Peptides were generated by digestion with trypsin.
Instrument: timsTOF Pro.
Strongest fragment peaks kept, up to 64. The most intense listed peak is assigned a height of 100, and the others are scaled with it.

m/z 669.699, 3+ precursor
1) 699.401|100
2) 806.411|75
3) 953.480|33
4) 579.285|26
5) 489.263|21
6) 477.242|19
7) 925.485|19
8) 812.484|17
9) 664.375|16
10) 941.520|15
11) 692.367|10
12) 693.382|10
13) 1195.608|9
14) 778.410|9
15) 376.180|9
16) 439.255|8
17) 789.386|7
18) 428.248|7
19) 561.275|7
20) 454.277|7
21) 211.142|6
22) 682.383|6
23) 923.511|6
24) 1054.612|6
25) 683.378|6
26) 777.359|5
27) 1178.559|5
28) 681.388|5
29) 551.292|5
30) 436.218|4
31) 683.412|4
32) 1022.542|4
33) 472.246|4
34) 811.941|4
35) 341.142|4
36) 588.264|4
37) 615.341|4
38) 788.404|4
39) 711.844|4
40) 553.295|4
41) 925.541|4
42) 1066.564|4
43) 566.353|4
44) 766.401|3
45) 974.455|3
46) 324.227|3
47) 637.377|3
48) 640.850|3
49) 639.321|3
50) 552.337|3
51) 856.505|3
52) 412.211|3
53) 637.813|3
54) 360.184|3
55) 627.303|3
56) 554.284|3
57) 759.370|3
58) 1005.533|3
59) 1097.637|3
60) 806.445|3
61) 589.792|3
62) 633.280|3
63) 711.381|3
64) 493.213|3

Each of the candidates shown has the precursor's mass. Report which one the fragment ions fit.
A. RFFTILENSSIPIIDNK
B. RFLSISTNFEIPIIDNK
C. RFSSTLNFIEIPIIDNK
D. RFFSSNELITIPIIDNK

Option C: RFSSTLNFIEIPIIDNK.

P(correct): 99%
Fragment matches:
376.180: y3
489.263: y4
699.401: y6
812.484: y7
941.520: y8
1054.612: y9
579.285: b5
692.367: b6
806.411: b7
953.480: b8
477.242: b8^2+
1066.564: b9
1195.608: b10
681.388: y6-H2O
923.511: y8-H2O
561.275: b5-H2O
788.404: b7-H2O
789.386: b7-NH3
589.792: b10-NH3^2+
551.292: a5
664.375: a6
925.485: a8
211.142: int. IP
324.227: int. IPI
439.255: int. PIID
553.295: int. PIIDN